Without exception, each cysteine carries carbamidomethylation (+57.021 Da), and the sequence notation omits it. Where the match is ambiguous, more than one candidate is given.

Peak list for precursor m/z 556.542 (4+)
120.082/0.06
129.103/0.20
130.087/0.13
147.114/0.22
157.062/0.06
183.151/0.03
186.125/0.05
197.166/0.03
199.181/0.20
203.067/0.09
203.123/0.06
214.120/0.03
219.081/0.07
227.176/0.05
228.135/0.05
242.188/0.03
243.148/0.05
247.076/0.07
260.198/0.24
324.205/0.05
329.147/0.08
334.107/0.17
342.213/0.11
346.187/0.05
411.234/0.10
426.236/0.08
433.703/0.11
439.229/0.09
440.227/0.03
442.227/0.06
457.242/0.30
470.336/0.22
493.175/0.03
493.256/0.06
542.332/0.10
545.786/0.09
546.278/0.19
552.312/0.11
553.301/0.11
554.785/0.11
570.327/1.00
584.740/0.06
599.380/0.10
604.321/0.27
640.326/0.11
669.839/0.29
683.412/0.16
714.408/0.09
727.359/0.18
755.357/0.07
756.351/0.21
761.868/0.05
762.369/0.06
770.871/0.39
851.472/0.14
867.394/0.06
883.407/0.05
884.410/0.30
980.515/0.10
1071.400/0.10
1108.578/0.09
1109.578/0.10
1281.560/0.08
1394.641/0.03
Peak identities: 129.103 y1-H2O+; 130.087 y1-NH3+; 147.114 y1+; 186.125 internal NV-CO; 199.181 internal LL-CO; 203.067 internal SD; 214.120 internal NV; 219.081 internal DM-CO; 227.176 internal LL; 228.135 internal VQ; 242.188 y2-H2O+; 243.148 b2+; 247.076 internal DM; 260.198 y2+; 324.205 b3-H2O+; 329.147 internal NVD; 334.107 internal SDM; 342.213 b3+; 426.236 y7++; 439.229 b4-H2O+; 457.242 b4+; 470.336 y4+; 542.332 a5+; 545.786 y9-H2O++; 546.278 y9-NH3++; 552.312 b5-H2O+; 553.301 b5-NH3+; 554.785 y9++; 570.327 b5+; 599.380 y5+; 604.321 y10++; 669.839 y11++; 683.412 b6+; 714.408 y6+; 727.359 y12++; 761.868 y13-H2O++; 762.369 y13-NH3++; 770.871 y13++; 851.472 y7+; 980.515 y8+; 1108.578 y9+; 1109.578 y9+ isotope
Suggested sequence: KNVDLLSDMVQEHDEPILK (prob. 99%)
PTMs: none; Molecular formula: C96H159N25O33S; Theoretical neutral mass: 2222.1253 Da; Matched intensity: 78%; Bond coverage: 16 of 18; Neutral mass: 2222.139 Da; Order taken from the database: K1-N2, P16-I17

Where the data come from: Taxonomy: Homo sapiens. Fragmentation = HCD.